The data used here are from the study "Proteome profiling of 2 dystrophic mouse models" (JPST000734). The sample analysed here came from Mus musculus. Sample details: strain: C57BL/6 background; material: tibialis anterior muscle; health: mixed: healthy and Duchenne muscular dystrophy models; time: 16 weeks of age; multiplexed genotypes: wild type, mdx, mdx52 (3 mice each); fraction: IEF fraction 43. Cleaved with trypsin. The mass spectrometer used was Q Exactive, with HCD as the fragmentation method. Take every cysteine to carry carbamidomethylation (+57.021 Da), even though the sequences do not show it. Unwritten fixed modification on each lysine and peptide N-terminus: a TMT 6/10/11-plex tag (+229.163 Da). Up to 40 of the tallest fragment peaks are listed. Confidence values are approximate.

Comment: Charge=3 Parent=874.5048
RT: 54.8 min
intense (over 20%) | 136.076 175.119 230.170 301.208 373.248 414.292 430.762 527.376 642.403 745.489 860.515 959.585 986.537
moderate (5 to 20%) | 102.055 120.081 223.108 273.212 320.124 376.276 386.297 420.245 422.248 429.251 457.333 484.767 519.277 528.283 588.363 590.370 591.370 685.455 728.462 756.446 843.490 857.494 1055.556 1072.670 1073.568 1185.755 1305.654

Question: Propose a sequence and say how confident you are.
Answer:
1) AIIDNTESYSLLIVDKVNR, probability 99%

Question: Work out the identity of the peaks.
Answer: 373.25 (y4 2+), 230.17 (intact tag), 745.49 (y4), 642.40 (b4), 301.21 (b1), 414.29 (b2), 136.08 (imm. Y), 860.52 (y5), 430.76 (y5 2+), 527.38 (b3), 959.59 (y6), 986.54 (b7), 175.12 (y1), 756.45 (b5), 273.21 (a1), 1055.56 (b8-H2O), 1072.67 (y7), 857.49 (b6), 1073.57 (b8), 386.30 (a2), 843.49 (y5-NH3), 728.46 (y4-NH3), 1185.76 (y8), 1305.65 (b10-H2O), 422.25 (y5-NH3 2+), 457.33 (int KV), 102.06 (imm. E)

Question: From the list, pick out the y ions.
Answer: y1, y4, y5, y6, y7 and y8.

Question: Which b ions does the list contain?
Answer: b1, b2, b3, b4, b5, b6, b7 and b8.

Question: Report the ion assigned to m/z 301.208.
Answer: m/z 301.208, ion b1, the first residue (A), charge 1+.